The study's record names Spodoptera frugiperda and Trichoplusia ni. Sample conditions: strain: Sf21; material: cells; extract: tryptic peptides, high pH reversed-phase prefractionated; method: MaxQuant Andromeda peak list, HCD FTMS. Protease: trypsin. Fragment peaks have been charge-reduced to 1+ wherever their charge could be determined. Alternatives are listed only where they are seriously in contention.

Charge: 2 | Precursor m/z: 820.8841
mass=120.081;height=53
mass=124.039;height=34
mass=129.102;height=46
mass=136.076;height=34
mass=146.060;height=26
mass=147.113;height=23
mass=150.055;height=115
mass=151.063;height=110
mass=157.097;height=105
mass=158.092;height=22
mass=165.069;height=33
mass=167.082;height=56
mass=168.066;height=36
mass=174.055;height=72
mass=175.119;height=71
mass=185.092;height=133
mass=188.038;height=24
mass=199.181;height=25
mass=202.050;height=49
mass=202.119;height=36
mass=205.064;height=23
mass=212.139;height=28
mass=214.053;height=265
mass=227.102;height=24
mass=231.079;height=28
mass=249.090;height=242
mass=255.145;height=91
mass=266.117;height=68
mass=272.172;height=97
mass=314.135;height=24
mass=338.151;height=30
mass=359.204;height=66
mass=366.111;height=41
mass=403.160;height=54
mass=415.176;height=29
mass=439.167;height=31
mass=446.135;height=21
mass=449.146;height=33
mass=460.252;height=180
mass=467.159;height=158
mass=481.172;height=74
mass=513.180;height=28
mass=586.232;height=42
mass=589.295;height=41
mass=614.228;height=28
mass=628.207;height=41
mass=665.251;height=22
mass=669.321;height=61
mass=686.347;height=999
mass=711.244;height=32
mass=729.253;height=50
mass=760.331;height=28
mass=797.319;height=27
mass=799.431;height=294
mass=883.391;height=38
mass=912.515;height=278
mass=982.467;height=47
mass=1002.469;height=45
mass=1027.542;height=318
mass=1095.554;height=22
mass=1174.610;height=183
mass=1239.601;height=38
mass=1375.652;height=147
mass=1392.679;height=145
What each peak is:
- 175.12: y1 +R
- 272.17: y2 +P
- 359.20: y3 +S
- 460.25: y4 +T
- 589.30: y5 +E
- 686.35: y6 +P
- 799.43: y7 +L
- 912.52: y8 +L
- 1027.54: y9 +D
- 1174.61: y10 +F
- 1392.68: y11 +W[Dioxidation]
- 249.09: b2 +TM[Oxidation]
- 467.16: b3 +W[Dioxidation]
- 614.23: b4 +F
- 729.25: b5 +D
- 158.09: y1-NH3
- 255.15: y2-NH3
- 669.32: y6-NH3
- 1375.65: y11-NH3
- 185.09: b2-CH4SO
- 231.08: b2-H2O
- 403.16: b3-CH4SO
- 449.15: b3-H2O
- 711.24: b5-H2O
- 439.17: a3
- 586.23: a4
- 227.10: internal PE
- 366.11: internal M[Oxidation]W[Dioxidation]
- 481.17: internal W[Dioxidation]FD
- 513.18: internal M[Oxidation]W[Dioxidation]F
- 628.21: internal M[Oxidation]W[Dioxidation]FD
- 120.08: Imm-F
Candidates, best first:
* TM[Oxidation]W[Dioxidation]FDLLPETSPR, probability 90%
Monoisotopic mass: 1639.7552 Da; Error: -1.0 ppm; Share of listed intensity explained: 72%; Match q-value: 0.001; Neutral mass: 1639.754 Da